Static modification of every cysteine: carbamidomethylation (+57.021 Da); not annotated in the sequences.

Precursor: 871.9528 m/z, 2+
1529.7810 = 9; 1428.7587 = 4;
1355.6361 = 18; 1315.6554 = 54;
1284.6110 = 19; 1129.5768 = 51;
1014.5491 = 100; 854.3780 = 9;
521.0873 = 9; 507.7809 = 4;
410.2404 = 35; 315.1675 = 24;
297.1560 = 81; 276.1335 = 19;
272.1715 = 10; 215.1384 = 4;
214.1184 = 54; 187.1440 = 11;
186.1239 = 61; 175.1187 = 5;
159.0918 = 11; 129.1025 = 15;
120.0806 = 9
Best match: NVTLWDPDLEQATIK
Confidence: very likely
Molecular formula: C78H123N19O26
Monoisotopic mass: 1741.8887 Da
Error: +1.4 ppm
Cleavages seen: 5 of 14
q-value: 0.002
Observed mass: 1741.891 Da
Order taken from the database: N1-V2, P7-K15
Fragment matches: 1014.55 = y9, 507.78 = y9 2+, 1129.58 = y10, 1315.66 = y11, 1428.76 = y12, 1529.78 = y13, 214.12 = b2, 315.17 = b3, 129.10 = y1-H2O, 297.16 = b3-H2O, 410.24 = b4-H2O, 186.12 = a2, 187.14 = internal TL-CO, 215.14 = internal TL, 159.09 = imm(W)

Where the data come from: Source species: Pseudomonas putida KT2440. Conditions of this sample: strain: PaW85 (KT2440 isogenic); material: whole cells; genotype: truA deletion; medium: M9 glucose + casamino acids; time: mid-log phase. The digest was prepared with trypsin. Mass spectrometer used: LTQ Orbitrap XL.